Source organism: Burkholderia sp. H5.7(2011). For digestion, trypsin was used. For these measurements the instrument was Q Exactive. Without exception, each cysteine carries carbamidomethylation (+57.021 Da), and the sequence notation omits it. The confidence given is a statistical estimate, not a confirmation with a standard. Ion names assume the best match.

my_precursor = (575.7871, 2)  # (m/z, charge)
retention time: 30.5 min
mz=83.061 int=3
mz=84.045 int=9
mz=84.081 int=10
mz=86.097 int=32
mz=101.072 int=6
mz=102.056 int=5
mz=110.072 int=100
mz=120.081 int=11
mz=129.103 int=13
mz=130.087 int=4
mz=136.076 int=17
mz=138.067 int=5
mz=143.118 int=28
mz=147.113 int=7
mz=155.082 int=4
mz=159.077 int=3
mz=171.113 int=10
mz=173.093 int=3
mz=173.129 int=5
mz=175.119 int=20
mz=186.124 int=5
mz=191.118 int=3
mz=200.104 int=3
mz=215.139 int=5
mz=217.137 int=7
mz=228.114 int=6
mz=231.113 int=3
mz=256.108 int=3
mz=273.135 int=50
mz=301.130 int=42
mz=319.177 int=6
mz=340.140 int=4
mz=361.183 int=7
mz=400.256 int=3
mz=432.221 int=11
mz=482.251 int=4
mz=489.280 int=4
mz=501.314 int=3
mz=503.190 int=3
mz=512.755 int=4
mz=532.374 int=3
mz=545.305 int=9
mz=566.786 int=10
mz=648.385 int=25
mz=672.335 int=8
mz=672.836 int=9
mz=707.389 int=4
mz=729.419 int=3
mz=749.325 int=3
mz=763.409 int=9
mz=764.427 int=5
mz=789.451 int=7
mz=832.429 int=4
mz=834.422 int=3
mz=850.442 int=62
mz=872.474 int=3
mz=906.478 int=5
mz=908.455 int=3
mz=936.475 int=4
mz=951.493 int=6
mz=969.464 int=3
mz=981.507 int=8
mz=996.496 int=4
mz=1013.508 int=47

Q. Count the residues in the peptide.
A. Residue count: 9.

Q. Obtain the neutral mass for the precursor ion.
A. Neutral mass: 1149.560 Da; formula: (m/z − 1.00728) × 2.

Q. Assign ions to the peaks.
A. 175.119 y1, 501.314 y4, 648.385 y5, 763.409 y6, 850.442 y7, 1013.508 y8, 301.130 b2, 503.190 b4, 749.325 b6, 832.429 y7-H2O, 273.135 a2, 566.786 parent-H2O^2, 86.097 imm L/I, 110.072 imm H, 120.081 imm F, 136.076 imm Y

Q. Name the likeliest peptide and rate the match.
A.
#1 HYSDFVLNR - strong, 95%

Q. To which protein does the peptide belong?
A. AsnC family protein (lrp_5, A0A081V254, Burkholderia cepacia), residues 120 to 128 (other genes whose proteins hold it: 2).

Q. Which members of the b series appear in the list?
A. b2, b4 and b6.